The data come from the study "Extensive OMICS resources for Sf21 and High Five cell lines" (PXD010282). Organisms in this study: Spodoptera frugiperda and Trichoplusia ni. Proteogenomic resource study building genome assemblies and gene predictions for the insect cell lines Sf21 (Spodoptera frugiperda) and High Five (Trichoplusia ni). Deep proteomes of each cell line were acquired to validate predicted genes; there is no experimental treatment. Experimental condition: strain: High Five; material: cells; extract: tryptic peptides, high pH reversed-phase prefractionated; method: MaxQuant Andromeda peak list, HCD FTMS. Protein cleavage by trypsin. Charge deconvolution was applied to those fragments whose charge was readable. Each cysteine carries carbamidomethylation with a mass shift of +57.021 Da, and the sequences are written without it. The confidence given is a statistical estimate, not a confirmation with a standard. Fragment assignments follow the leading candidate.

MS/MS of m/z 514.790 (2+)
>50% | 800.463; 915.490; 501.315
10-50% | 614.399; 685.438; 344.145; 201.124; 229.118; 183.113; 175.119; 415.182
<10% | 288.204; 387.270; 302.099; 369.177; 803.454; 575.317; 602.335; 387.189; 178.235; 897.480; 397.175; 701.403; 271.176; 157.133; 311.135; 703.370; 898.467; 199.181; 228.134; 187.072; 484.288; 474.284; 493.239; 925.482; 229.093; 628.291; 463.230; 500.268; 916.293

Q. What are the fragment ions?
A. 175.119 y(1); 187.072 internal-DA; 201.124 a(2); 228.134 internal-IN; 229.118 b(2); 271.176 y(2)-NH3; 288.204 y(2); 302.099 internal-DDA; 344.145 b(3); 387.189 a(4); 387.270 y(3); 397.175 b(4)-H2O; 415.182 b(4); 484.288 y(4)-NH3; 501.315 y(4); 614.399 y(5); 685.438 y(6); 800.463 y(7); 897.480 y(8)-H2O; 898.467 y(8)-NH3; 915.490 y(8)

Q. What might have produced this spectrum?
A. LDDAINVLR (99%)